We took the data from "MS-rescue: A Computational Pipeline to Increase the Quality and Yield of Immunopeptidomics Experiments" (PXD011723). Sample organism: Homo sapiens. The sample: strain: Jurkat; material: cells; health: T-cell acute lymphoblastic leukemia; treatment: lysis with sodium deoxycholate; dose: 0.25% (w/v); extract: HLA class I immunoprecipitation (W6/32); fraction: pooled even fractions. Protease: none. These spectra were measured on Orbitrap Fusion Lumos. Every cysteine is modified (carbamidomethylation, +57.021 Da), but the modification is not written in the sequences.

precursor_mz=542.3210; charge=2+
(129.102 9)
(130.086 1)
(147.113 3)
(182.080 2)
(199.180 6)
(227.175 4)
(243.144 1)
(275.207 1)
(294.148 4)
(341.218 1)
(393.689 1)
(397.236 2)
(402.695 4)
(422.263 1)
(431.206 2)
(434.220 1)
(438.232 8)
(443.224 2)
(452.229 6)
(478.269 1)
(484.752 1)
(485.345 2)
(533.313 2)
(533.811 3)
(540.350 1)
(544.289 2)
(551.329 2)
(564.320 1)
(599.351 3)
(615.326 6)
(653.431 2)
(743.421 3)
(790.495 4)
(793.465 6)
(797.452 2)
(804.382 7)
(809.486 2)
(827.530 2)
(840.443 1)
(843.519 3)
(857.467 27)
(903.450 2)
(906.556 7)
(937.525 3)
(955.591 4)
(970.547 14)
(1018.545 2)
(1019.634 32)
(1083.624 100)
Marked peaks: 129.102 y1-H2O; 130.086 y1-NH3; 147.113 y1; 199.180 a2; 227.175 b2; 294.148 y2; 341.218 b3; 431.206 y3; 533.313 precursor-H2O 2+; 533.811 precursor-NH3 2+; 540.350 b5; 544.289 y4; 551.329 y5-CH4SO; 615.326 y5; 653.431 b6; 743.421 y6; 790.495 b7; 793.465 y7-CH4SO; 840.443 y7-NH3; 857.467 y7; 937.525 b8; 970.547 y8
Best match: ILNKAIHM[+15.9949]K, probability 99%
Formula: C48H86N14O12S; Theoretical neutral mass: 1082.6270 Da; Mass error: +0.4 ppm; Matched intensity: 35%; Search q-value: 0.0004; Protein: Serine/threonine-protein kinase ATR (ATR, Q13535); Protein's organism: Homo sapiens; Observed mass: 1082.627 Da